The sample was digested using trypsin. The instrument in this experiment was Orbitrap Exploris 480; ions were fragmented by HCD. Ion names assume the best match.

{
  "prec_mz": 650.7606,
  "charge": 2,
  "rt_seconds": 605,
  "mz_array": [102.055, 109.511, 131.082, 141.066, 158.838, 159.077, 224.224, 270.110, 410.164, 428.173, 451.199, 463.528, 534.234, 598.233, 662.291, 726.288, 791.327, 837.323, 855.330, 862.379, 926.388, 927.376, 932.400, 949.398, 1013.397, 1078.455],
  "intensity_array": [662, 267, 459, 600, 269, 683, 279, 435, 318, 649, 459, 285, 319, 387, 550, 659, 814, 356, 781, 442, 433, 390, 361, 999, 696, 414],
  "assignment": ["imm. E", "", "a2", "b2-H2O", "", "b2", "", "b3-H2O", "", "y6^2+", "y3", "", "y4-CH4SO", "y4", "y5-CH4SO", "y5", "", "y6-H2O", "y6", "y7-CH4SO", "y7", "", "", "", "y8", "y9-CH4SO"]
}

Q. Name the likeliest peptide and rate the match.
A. GTESAEQM[Oxidation]EM[Oxidation]R - very strong, 99%

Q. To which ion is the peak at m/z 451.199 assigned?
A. You are looking at y3 at m/z 451.199, which corresponds to the last 3 residues (EMR), charge 1+.

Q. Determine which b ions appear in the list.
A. b2.